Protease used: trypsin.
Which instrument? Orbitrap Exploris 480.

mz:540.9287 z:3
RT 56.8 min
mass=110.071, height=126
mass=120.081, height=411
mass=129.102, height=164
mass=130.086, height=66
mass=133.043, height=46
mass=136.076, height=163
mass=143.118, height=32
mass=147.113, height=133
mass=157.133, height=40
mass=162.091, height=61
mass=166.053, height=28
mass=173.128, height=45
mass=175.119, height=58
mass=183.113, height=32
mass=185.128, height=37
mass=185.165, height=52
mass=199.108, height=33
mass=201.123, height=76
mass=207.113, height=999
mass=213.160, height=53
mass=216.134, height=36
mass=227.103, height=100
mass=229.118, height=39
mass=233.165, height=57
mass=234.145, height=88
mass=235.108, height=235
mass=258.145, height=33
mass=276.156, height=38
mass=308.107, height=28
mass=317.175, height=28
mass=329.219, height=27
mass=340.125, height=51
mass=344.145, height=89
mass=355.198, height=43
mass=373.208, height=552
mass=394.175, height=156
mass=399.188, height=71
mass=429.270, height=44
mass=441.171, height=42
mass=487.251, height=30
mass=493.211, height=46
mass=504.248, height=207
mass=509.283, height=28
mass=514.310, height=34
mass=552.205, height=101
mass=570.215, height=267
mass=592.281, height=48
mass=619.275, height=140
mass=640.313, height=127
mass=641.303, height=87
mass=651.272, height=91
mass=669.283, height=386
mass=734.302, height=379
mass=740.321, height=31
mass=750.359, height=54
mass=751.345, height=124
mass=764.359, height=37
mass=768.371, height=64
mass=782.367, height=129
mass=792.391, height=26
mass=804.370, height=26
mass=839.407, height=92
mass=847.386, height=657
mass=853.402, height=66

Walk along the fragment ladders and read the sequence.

Given a precursor m/z of 540.9287 and a charge of 3+, the neutral mass equals 1619.764 Da.

Series: y; read from: C-terminus; start: water plus a proton (19.018):
y1 147.113: +128.095 = K
y2 234.145: +87.032 = S
y3 394.175: +160.030 = C(+57.02)
y5 640.313: +246.138 = a gap that fits F + V (order open)
y6 768.371: +128.058 = Q
y7 839.407: +71.036 = A
From the last y ion up to MH+: 781.36 = residues not identified by this step

Start at 1.007 (a proton) and follow the b series from the N-terminus:
b? 340.125: +339.118 = residues not identified by this step
b? 441.171: +101.046 = T
b? 570.215: +129.044 = E
b? 669.283: +99.068 = V
b? 782.367: +113.084 = L/I
b? 853.402: +71.035 = A

So far the sequence reads <gap 339.118>TEVLAQ<gap 246.138>C(cam)SK, with masses in place of the unread parts. L is written for L/I.

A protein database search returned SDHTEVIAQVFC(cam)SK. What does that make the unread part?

Gap 339.118 -> SDH (339.118)
Gap 246.138 -> VF (246.137)
Its calculated mass is 1619.761 Da, and the precursor gives 1619.764.

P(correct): 99%
Identified fragments:
  110.071 H immonium
  120.081 F immonium
  129.102 y1-H2O
  130.086 y1-NH3
  133.043 C(cam) immonium
  147.113 y1
  216.134 y2-H2O
  234.145 y2
  340.125 b3
  394.175 y3
  441.171 b4
  552.205 b5-H2O
  570.215 b5
  640.313 y5
  651.272 b6-H2O
  669.283 b6
  750.359 y6-H2O
  751.345 y6-NH3
  764.359 b7-H2O
  768.371 y6
  782.367 b7
  839.407 y7
  853.402 b8